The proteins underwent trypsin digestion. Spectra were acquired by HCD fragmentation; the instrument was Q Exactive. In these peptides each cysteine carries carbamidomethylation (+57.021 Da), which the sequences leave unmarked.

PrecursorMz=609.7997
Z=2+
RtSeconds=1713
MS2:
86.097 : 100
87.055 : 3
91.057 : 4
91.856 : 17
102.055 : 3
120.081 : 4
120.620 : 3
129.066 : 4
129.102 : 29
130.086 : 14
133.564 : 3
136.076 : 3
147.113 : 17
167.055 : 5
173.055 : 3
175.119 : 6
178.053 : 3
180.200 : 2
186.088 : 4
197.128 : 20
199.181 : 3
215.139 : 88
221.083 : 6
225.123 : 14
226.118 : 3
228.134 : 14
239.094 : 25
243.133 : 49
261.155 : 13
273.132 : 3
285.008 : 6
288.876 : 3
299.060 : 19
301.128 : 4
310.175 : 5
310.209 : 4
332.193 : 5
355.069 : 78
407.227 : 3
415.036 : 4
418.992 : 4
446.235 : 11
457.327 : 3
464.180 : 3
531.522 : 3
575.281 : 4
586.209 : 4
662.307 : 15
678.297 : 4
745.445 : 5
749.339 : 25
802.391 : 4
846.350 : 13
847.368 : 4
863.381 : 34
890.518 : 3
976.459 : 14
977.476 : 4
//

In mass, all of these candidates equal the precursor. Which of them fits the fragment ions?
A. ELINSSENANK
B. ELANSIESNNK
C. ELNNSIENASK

Answer A: ELINSSENANK.

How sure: 0.99
Ions assigned:
86.097 immonium L/I
87.055 immonium N
102.055 a1
129.102 y1-H2O
130.086 y1-NH3
147.113 y1
186.088 internal NA
215.139 a2
225.123 b2-H2O
228.134 internal IN
243.133 b2
261.155 y2
332.193 y3
446.235 y4
575.281 y5
662.307 y6
749.339 y7
846.350 y8-NH3
863.381 y8
976.459 y9